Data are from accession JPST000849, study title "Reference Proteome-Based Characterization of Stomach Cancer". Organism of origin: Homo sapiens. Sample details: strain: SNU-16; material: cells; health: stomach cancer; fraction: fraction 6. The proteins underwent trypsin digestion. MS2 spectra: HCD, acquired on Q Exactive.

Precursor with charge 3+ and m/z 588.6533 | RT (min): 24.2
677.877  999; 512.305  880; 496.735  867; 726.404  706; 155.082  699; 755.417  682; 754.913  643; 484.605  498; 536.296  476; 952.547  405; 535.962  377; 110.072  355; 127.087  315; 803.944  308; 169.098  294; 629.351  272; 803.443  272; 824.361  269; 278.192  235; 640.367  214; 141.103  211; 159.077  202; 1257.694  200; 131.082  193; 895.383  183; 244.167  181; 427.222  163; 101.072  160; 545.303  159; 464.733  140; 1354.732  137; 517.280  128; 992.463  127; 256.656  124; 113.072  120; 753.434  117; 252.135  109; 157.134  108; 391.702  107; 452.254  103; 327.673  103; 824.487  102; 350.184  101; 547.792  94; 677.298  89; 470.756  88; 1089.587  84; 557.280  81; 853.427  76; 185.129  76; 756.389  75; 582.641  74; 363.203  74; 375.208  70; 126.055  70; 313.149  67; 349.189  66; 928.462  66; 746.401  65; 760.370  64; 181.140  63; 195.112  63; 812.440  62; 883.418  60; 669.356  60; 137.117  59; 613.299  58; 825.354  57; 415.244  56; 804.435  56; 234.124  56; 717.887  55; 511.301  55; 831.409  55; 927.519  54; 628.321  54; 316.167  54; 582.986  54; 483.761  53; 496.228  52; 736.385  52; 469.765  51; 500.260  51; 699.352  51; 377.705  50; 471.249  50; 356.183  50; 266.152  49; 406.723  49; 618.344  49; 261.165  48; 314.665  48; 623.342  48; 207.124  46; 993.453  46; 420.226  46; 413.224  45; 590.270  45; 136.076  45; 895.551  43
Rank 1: GTPGPPPAHGAALQPHPR[Label:13C(6)] 99%
Modified residues: a heavy SILAC label on R18
Backbone bonds with an ion: 13 of 17
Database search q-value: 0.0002
Protein match: Thyroid receptor-interacting protein 6 (TRIP6, Q15654)
Protein positions: 26-43
Residues whose order the peaks leave open: G1-T2, P7-A8, G10-A11, A12-L13
Peak labels: 181.140 is y1; 278.192 is y2; 415.244 is y3; 512.305 is y4; 256.656 is y4²⁺; 640.367 is y5; 824.487 is y7; 952.547 is y9; 1089.587 is y10; 545.303 is y10²⁺; 1257.694 is y12; 629.351 is y12²⁺; 1354.732 is y13; 677.877 is y13²⁺; 726.404 is y14²⁺; 754.913 is y15²⁺; 803.443 is y16²⁺; 535.962 is y16³⁺; 159.077 is b2; 313.149 is b4; 261.165 is y2-NH3; 623.342 is y5-NH3; 669.356 is y13-NH3²⁺; 717.887 is y14-NH3²⁺; 746.401 is y15-NH3²⁺; 131.082 is a2; 582.641 is p-H2O³⁺; 582.986 is p-NH3³⁺; 127.087 is internal PG-CO; 141.103 is internal PA-CO; 155.082 is internal PG; 157.134 is internal AL-CO; 169.098 is internal PA; 185.129 is internal AL; 195.112 is internal PP; 252.135 is internal PGP; 266.152 is internal PPA; 349.189 is internal PGPP; 363.203 is internal PPPA; 500.260 is internal PPPAH; 517.280 is internal PGPPPA; 557.280 is internal PPPAHG; 101.072 is Imm-Q; 110.072 is Imm-H; 536.296 is y16³⁺ M+1; 755.417 is y15²⁺ M+1; 803.944 is y16²⁺ M+1